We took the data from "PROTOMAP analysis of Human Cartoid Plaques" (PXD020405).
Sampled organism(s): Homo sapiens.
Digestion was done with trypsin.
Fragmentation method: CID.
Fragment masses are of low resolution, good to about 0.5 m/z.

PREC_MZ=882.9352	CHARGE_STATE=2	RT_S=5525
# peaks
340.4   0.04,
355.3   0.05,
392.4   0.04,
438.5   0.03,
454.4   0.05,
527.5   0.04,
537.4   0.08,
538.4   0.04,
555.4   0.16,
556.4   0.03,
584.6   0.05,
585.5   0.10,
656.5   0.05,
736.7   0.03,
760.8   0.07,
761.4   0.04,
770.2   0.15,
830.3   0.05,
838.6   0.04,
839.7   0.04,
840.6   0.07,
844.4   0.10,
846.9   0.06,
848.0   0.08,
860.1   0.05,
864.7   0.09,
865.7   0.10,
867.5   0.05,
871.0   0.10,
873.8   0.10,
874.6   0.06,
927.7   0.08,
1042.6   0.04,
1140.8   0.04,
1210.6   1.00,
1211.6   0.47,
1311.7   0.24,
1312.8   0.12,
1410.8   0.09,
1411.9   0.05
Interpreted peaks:
* 840.6 = y6
* 927.7 = y7
* 1042.6 = y8
* 1210.6 = y10
* 1311.7 = y11
* 656.5 = y11²⁺
* 1410.8 = y12
* 770.2 = y13²⁺
* 355.3 = b3
* 454.4 = b4
* 555.4 = b5
* 838.6 = b8
* 537.4 = b5-H2O
* 527.5 = a5
* 873.8 = precursor-H2O²⁺
* 556.4 = b5 M+1
* 1211.6 = y10 M+1
* 1312.8 = y11 M+1
* 1411.9 = y12 M+1
Sequence: LLQVTPADSGE(cam)YVC(cam)R, 0.65